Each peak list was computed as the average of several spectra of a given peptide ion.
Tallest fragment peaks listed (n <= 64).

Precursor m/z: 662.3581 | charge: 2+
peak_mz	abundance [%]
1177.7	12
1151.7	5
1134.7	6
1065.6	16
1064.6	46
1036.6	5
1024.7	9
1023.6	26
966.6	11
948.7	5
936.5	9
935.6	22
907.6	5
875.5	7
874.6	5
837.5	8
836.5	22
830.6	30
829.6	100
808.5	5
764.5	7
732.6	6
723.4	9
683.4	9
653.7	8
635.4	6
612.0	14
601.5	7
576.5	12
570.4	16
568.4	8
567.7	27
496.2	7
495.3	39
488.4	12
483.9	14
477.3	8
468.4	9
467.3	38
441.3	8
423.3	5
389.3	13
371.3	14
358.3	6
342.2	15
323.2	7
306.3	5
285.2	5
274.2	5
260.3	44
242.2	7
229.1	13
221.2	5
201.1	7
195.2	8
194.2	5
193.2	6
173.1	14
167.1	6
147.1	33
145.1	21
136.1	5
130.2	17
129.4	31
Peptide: TAQGHPMLVELK, near certain, 99%
Modifications: none
Molecular formula: C58H98N16O17S
Matched intensity: 73%
Bond coverage: 11 of 11
Ion assignments: 147.1 [y1], 260.3 [y2], 389.3 [y3], 488.4 [y4], 601.5 [y5], 732.6 [y6], 829.6 [y7], 966.6 [y8], 483.9 [y8 2+], 1023.6 [y9], 1151.7 [y10], 576.5 [y10 2+], 612.0 [y11 2+], 173.1 [b2], 358.3 [b4], 495.3 [b5], 723.4 [b7], 836.5 [b8], 935.6 [b9], 1064.6 [b10], 1177.7 [b11], 242.2 [y2-H2O], 371.3 [y3-H2O], 948.7 [y8-H2O], 1134.7 [y10-NH3], 477.3 [b5-H2O], 145.1 [a2], 467.3 [a5], 808.5 [a8], 907.6 [a9], 1036.6 [a10], 653.7 [p-H2O 2+], 496.2 [b5 M+1], 830.6 [y7 M+1], 837.5 [b8 M+1], 936.5 [b9 M+1], 1024.7 [y9 M+1], 1065.6 [b10 M+1]

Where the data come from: The sample comes from Zea mays. How were the ions fragmented? By HCD. The fragment scans are low resolution (about ±0.5 m/z).